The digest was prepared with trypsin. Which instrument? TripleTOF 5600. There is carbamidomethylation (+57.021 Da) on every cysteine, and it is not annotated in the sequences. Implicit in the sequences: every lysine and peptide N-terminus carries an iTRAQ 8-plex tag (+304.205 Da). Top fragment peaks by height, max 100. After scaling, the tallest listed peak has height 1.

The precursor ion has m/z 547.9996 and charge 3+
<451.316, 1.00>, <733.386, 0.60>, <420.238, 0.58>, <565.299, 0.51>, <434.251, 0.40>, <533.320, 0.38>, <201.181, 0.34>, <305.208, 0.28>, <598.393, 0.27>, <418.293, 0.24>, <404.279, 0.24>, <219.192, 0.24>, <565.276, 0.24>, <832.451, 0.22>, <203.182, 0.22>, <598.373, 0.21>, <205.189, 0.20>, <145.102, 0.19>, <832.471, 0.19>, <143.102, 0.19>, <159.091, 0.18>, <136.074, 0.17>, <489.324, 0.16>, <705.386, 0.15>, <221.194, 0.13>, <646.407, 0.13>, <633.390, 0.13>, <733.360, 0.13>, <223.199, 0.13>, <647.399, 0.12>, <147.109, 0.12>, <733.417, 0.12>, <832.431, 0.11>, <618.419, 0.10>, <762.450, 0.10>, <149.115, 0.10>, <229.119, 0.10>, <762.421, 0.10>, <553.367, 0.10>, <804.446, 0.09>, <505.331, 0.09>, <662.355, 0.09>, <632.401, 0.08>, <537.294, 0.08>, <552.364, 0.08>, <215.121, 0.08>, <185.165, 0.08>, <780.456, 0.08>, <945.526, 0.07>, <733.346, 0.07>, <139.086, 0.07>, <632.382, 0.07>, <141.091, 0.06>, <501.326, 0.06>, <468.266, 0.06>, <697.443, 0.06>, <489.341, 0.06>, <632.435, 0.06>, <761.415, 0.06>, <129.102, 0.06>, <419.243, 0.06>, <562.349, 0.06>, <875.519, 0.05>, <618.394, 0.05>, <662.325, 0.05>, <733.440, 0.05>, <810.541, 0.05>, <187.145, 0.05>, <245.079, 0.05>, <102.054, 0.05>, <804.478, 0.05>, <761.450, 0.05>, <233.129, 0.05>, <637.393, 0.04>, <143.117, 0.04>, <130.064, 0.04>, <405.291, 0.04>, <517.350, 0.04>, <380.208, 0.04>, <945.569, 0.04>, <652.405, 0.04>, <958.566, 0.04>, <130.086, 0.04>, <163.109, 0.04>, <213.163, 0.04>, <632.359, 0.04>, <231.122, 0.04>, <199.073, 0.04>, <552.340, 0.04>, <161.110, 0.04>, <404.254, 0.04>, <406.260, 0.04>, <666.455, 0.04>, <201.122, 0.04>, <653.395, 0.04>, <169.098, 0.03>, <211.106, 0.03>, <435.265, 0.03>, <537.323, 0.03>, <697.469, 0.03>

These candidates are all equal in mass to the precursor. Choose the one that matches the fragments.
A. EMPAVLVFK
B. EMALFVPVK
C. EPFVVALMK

A.

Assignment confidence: very strong, 99%
Peak identities: 451.316 is y1, 598.393 is y2, 697.443 is y3, 810.541 is y4, 434.251 is b1, 565.299 is b2, 662.355 is b3, 733.386 is b4, 832.451 is b5, 945.526 is b6, 406.260 is a1, 537.294 is a2, 705.386 is a4, 102.054 is Imm-E